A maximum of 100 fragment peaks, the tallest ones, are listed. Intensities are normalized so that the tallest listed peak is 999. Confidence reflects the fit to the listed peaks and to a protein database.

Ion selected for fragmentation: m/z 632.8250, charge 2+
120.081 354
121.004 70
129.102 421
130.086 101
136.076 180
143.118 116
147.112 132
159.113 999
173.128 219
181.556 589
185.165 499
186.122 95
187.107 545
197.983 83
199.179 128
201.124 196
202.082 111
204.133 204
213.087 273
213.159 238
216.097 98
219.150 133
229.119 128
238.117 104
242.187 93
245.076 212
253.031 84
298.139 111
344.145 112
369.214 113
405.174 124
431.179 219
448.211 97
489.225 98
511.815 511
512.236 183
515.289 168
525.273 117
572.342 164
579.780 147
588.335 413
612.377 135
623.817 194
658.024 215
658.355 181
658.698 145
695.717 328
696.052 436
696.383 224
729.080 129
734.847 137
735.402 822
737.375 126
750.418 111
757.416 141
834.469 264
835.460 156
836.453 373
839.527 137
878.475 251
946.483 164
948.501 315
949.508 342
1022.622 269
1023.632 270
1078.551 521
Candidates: {"SVDEVFGE(cam)VVK": "fair"}
Observed mass: 1263.635 Da
Fragment annotation: a2 (159.113), y6 (735.402), b2 (187.107), y1-H2O (129.102), y5 (588.335), imm(F) (120.081), y7 (834.469), b4 (431.179), precursor-H2O^2+ (623.817), b5-H2O (512.236), y8-NH3 (946.483), y1 (147.112), internal-VDE (344.145), y1-NH3 (130.086)

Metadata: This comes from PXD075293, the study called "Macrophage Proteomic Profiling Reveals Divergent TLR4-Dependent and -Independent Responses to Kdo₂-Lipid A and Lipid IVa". The sample analysed here came from Mus musculus. The sample: strain: immortalized bone-marrow-derived macrophages (iBMDM); material: cells; genotype: wild type; treatment: Pam3CSK4 priming then transfected Kdo2-lipid A (double stimulation); time: 6 h priming then 24 h transfection. Protease for the digest: trypsin. Tandem mass spectra were obtained on LTQ Orbitrap Elite by means of HCD fragmentation.